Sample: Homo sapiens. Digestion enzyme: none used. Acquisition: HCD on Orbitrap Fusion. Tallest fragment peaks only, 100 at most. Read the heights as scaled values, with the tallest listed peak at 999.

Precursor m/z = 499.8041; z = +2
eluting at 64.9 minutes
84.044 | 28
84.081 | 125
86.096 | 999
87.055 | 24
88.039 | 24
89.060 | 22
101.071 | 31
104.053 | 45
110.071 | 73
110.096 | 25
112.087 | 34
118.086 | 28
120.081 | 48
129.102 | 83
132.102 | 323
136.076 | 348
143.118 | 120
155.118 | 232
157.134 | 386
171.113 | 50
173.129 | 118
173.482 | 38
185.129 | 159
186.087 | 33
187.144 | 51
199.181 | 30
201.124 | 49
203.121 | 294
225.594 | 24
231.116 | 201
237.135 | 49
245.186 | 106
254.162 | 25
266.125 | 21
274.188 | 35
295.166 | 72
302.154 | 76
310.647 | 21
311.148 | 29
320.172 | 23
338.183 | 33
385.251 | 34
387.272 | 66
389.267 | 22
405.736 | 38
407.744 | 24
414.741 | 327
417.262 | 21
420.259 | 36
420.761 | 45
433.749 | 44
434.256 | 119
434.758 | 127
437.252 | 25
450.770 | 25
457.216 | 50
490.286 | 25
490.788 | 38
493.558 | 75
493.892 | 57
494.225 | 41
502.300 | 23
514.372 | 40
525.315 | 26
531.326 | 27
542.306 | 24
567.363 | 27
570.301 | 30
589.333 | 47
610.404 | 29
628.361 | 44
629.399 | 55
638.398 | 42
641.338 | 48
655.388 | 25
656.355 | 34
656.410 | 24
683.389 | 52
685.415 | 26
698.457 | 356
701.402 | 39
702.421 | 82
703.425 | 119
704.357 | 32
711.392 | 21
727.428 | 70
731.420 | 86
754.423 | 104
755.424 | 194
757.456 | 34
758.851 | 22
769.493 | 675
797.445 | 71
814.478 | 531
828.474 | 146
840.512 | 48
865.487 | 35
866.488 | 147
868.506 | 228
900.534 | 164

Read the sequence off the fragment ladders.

Precursor (2+) at m/z 499.8041: neutral mass 997.594 Da.

The y ions, taken from the C-terminus, build up from water plus a proton (19.018):
y1 132.102: +113.084 = L/I
y2 245.186: +113.084 = L/I
y4 514.372: +269.186 = a mass that would fit L/I + R
y5 629.399: +115.027 = D
y6 757.456: +128.057 = Q
y7 814.478: +57.022 = G
The whole peptide (MH+) lies 184.12 above the last y ion, matching a mass that would fit A + L/I

b ions, from the N-terminus, starting at a proton (1.007):
b2 185.129: +184.122 = a mass that would fit A + L/I
b(n) 641.338: +456.209 = a gap (residues unknown)
b(n) 754.423: +113.085 = L/I
From the final b ion to the full peptide (MH+, water subtracted): 226.17 = tentatively L/I + L/I

b 641.338 plus y 514.372 differs from the neutral mass plus two protons by 156.10 = R

The steps fix {184.122}GQDRLLL, where a mass stands for residues that they leave open. L is written for L/I.

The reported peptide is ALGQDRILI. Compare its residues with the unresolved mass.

AL weighs 184.121, for the gap of 184.122.
Calculated mass 997.592 Da; observed 997.594 Da.

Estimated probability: 99%
Annotation:
m/z 84.04: Imm-Q-NH3
m/z 86.10: Imm-L/I
m/z 88.04: Imm-D
m/z 101.07: Imm-Q
m/z 112.09: Imm-R-NH3
m/z 132.10: y1
m/z 157.13: a2
m/z 185.13: b2
m/z 245.19: y2
m/z 407.74: y7++
m/z 434.26: b8++
m/z 434.76: b8++ isotope
m/z 457.22: int GQDR
m/z 514.37: y4
m/z 629.40: y5
m/z 641.34: b6
m/z 754.42: b7
m/z 757.46: y6
m/z 797.45: y7-NH3
m/z 814.48: y7
Looks chimeric with: VMAPRTVLL, charge 2, m/z 500.30; its peaks: b2 231.12, b3 302.15, b6 656.36, y6 698.46, b7 755.42, y7 769.49, b8 868.51, y8 900.53